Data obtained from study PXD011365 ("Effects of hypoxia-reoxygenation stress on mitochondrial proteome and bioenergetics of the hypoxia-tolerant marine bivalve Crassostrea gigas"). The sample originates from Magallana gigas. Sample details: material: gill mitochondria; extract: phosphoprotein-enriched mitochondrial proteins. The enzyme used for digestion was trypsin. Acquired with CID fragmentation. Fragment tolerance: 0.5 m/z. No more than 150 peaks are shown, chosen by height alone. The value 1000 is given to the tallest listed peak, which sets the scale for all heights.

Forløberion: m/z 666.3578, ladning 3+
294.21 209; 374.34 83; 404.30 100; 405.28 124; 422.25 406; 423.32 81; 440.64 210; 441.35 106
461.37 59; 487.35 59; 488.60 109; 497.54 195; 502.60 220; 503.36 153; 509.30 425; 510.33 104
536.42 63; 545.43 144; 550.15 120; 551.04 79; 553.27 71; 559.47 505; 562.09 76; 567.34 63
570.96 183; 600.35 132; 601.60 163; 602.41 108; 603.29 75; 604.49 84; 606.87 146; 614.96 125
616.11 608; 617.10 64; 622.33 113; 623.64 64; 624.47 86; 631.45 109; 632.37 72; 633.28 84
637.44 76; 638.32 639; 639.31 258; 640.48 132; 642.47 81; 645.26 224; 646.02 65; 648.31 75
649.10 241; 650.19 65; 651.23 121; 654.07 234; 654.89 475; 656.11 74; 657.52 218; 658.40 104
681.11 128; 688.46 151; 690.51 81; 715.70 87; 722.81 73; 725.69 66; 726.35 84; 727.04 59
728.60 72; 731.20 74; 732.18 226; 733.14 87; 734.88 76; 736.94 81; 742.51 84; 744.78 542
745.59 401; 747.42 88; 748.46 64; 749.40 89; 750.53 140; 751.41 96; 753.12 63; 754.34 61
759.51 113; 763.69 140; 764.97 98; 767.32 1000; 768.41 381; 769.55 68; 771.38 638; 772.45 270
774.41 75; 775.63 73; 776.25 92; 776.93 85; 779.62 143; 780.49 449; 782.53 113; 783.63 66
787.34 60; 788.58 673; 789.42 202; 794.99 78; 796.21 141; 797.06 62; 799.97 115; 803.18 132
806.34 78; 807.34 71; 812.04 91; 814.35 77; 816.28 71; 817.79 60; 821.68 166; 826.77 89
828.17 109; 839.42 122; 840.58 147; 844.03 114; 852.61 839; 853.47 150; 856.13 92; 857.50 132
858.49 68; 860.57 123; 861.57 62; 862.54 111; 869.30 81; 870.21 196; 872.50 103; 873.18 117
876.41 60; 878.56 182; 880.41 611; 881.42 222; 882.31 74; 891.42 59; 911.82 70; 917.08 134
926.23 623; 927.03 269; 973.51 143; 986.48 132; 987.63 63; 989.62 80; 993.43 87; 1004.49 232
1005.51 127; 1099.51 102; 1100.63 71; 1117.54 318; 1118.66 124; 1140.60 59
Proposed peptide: EKPFEIIFLIEESQFK (very strong, 99%)
Chemical formula: C96H145N19O27; Calculated mass: 1996.0557 Da; Precursor error: -2.1 ppm; Matched intensity: 40%; Cleavages seen: 9 of 15; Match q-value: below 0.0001; Protein match: Galectin (A0A8W8LBF2); Species: Magallana gigas
Interpreted peaks: y2 at 294.21; y3 at 422.25; y3 13C at 423.32; y8²⁺ at 497.54; y4 at 509.30; y4 13C at 510.33; b9²⁺ at 559.47; y9²⁺ at 570.96; b10²⁺ at 616.11; y5 at 638.32; y5 13C at 639.31; b6-H2O at 726.35; b12²⁺ at 744.78; y6 at 767.32; y6 13C at 768.41; b13²⁺ at 788.58; b7-H2O at 839.42; b14²⁺ at 852.61; b7 at 857.50; b7 13C at 858.49; y7 at 880.41; y7 13C at 881.42; b15²⁺ at 926.23; y8 at 993.43; b8 at 1004.49; b8 13C at 1005.51; b9 at 1117.54; b9 13C at 1118.66; y9 at 1140.60